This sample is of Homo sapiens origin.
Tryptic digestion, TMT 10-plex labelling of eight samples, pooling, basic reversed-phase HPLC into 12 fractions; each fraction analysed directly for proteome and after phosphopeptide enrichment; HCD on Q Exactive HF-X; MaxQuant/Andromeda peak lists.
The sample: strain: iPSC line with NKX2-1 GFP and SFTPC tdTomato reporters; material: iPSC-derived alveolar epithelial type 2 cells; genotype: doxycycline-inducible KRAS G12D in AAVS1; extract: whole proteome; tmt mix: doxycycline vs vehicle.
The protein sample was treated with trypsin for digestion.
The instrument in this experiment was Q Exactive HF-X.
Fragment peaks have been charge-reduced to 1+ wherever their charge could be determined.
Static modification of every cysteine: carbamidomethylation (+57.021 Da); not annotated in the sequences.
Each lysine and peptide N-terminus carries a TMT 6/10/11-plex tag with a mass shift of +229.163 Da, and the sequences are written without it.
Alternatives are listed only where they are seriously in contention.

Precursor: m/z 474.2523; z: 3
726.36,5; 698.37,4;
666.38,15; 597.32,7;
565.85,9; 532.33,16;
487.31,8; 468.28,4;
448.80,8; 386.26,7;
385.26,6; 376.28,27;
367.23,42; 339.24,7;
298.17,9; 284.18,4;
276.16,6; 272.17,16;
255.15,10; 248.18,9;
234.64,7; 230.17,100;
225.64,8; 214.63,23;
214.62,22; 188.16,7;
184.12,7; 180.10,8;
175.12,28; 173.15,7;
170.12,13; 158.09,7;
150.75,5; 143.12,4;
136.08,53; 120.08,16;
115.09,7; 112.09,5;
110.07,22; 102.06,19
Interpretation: HTEEYFLPR (almost certain)
Mods: only the fixed ones
Chemical formula: C63[13C]4H98N15[15N]O18
Monoisotopic mass: 1419.7350 Da
Protein's organism: Homo sapiens
Peak annotations:
726.36,5 = b4; 698.37,4 = a4;
666.38,15 = n/a; 597.32,7 = b3;
565.85,9 = n/a; 532.33,16 = y4;
487.31,8 = n/a; 468.28,4 = b2;
448.80,8 = n/a; 386.26,7 = n/a;
385.26,6 = y3; 376.28,27 = n/a;
367.23,42 = b1; 339.24,7 = a1;
298.17,9 = n/a; 284.18,4 = n/a;
276.16,6 = n/a; 272.17,16 = y2;
255.15,10 = y2-NH3; 248.18,9 = n/a;
234.64,7 = b2++; 230.17,100 = whole tag;
225.64,8 = b2-H2O++; 214.63,23 = n/a;
214.62,22 = n/a; 188.16,7 = n/a;
184.12,7 = b1++; 180.10,8 = n/a;
175.12,28 = y1; 173.15,7 = n/a;
170.12,13 = n/a; 158.09,7 = y1-NH3;
150.75,5 = n/a; 143.12,4 = n/a;
136.08,53 = imm(Y); 120.08,16 = imm(F);
115.09,7 = n/a; 112.09,5 = imm(R-NH3);
110.07,22 = imm(H); 102.06,19 = imm(E)